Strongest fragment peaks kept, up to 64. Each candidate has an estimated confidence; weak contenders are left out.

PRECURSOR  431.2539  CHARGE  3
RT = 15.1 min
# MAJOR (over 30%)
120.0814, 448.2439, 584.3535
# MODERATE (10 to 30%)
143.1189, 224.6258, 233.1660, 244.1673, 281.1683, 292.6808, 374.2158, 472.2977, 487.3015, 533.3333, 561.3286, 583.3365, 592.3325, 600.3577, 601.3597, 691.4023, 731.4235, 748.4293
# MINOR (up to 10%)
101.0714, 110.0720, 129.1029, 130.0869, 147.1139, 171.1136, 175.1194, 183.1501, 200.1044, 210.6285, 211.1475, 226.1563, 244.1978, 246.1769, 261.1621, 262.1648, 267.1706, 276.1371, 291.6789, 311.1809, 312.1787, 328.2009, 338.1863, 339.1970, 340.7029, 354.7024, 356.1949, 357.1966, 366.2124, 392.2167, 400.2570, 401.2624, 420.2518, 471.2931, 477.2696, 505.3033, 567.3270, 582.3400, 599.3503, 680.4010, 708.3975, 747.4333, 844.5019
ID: RPGHIFPLQAR [high, 99%]
Formula: C59H94N20O13
Bonds covered: 7 of 10
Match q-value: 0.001
Measured neutral mass: 1290.740 Da
Explained peaks:
Q immonium	101.0714
H immonium	110.0720
F immonium	120.0814
y(1)	175.1194
internal-QA	200.1044
b(4)++	224.6258
internal-IF-CO	233.1660
internal-IF	261.1621
b(5)++	281.1683
y(5)++	292.6808
b(3)	311.1809
b(6)++	354.7024
y(6)++	366.2124
y(3)	374.2158
a(4)	420.2518
b(4)	448.2439
y(4)	487.3015
a(5)	533.3333
b(5)	561.3286
y(5)-NH3	567.3270
y(5)	584.3535
a(6)	680.4010
b(6)	708.3975
y(6)	731.4235
y(7)	844.5019

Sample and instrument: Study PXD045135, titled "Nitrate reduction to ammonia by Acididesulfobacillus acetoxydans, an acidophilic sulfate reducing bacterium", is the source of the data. Organism: Acididesulfobacillus acetoxydans. Experimental condition: strain: DSM 29876; material: cells; medium: anoxic basal medium with glycerol and yeast extract; time: mid-exponential phase; treatment: nitrate as electron acceptor (20 mM nitrate). Protease for the digest: trypsin. MS instrument: Orbitrap Exploris 480 | fragmentation: HCD.